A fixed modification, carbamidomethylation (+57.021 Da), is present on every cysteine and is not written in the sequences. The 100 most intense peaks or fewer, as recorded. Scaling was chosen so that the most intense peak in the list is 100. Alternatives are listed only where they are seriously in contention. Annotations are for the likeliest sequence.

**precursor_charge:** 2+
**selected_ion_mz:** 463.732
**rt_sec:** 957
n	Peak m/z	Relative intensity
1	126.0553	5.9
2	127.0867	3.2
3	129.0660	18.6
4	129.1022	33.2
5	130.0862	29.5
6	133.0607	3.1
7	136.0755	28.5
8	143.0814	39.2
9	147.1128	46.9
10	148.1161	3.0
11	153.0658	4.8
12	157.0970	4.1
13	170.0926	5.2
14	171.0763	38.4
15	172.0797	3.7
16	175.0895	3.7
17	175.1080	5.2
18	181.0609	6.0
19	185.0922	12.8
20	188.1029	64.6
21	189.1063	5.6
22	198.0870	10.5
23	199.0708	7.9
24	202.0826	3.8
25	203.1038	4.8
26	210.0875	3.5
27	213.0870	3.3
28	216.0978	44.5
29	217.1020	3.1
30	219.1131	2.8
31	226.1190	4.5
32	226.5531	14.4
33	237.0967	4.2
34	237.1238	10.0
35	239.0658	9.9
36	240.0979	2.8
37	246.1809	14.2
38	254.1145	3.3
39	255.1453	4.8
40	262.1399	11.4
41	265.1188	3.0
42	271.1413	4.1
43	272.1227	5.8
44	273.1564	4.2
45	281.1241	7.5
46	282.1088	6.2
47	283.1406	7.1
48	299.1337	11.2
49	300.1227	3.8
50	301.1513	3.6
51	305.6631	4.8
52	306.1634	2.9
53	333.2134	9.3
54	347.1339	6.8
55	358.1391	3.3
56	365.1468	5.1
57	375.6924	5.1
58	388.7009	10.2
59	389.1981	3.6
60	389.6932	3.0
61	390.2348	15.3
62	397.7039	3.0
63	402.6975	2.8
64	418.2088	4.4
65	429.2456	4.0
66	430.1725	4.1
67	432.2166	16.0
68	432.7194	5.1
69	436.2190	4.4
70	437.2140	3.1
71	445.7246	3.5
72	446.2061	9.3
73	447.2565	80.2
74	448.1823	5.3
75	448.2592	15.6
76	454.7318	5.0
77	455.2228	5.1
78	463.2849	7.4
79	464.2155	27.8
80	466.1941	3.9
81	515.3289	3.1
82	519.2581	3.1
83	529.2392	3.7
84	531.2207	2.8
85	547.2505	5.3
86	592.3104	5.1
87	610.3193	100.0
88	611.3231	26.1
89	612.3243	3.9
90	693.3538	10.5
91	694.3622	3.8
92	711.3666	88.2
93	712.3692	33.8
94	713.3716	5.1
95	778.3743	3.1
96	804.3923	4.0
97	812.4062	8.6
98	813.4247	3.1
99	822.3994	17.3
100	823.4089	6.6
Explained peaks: 147.1128: y1 +K | 246.1809: y2 +V | 333.2134: y3 +S | 390.2348: y4 +G | 447.2565: y5 +G | 610.3193: y6 +Y | 305.6631: y6++ | 711.3666: y7 +T | 216.0978: b2 +NT | 129.1022: y1-H2O | 130.0862: y1-NH3 | 429.2456: y5-H2O | 592.3104: y6-H2O | 693.3538: y7-H2O | 397.7039: y8-H2O++ | 198.0870: b2-H2O | 199.0708: b2-NH3 | 299.1337: b3-H2O | 300.1227: b3-NH3 | 188.1029: a2 | 454.7318: p-H2O++ | 455.2228: p-NH3++ | 175.1080: int(TT-CO) | 185.0922: int(TT-H2O) | 202.0826: int(GGS) | 203.1038: int(TT) | 237.1238: int(TY-CO) | 265.1188: int(TY) | 301.1513: int(GGSV) | 365.1468: int(YGGS) | 136.0755: Y immonium | 148.1161: y1 isotope | 189.1063: a2 isotope | 217.1020: b2 isotope | 306.1634: y6++ isotope | 448.2592: y5 isotope | 611.3231: y6 isotope | 612.3243: y6 2nd isotope | 694.3622: y7-H2O isotope | 712.3692: y7 isotope | 713.3716: y7 2nd isotope
ID: NTTYGGSVK
Certainty: very strong
Cleavages seen: 7 of 8 | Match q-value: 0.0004 | From protein: GLUG motif-containing protein (Ferpe_1998, H9UEV3) | Precursor neutral mass: 925.449 Da | Order taken from the database: N1-T2

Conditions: The sample was prepared from Fervidobacterium pennivorans DSM 9078. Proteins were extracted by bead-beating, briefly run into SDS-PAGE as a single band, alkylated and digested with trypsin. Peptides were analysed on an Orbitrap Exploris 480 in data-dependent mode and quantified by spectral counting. Experimental condition: strain: DSM 9078; genome: CP003260. Digestion protease: trypsin. Acquisition was done on Orbitrap Exploris 480.